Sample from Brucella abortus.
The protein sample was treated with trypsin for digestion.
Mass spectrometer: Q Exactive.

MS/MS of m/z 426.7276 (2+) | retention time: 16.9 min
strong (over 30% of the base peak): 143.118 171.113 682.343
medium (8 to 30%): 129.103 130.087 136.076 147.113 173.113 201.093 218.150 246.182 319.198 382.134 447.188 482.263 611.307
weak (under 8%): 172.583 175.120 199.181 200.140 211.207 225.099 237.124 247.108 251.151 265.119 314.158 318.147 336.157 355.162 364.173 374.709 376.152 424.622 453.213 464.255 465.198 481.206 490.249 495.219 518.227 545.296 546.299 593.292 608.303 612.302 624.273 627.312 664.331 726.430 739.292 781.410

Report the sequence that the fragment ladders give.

From precursor m/z 426.7276 and charge 2+, the neutral mass comes to 851.441 Da.

Beginning at water plus a proton (19.018), read the y ions from the C-terminus:
y1 147.113: +128.095 = K
y2 218.150: +71.037 = A
y3 319.198: +101.048 = T
y4 482.263: +163.065 = Y
y5 611.307: +129.044 = E
y6 682.343: +71.036 = A
y7 781.410: +99.067 = V
Delta mass, final y ion to intact peptide (MH+): 71.04 = A

Result: AVAEYTAK, 851.439 Da (calculated).

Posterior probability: 99%
Peaks accounted for:
129.10  y1-H2O
130.09  y1-NH3
136.08  immonium Y
143.12  a2
147.11  y1
171.11  b2
200.14  y2-H2O
218.15  y2
237.12  int YT-CO
247.11  int YT-H2O
265.12  int YT
318.15  int YTA-H2O
319.20  y3
336.16  int YTA
464.26  y4-H2O
465.20  int AEYT
482.26  y4
593.29  y5-H2O
611.31  y5
664.33  y6-H2O
682.34  y6
781.41  y7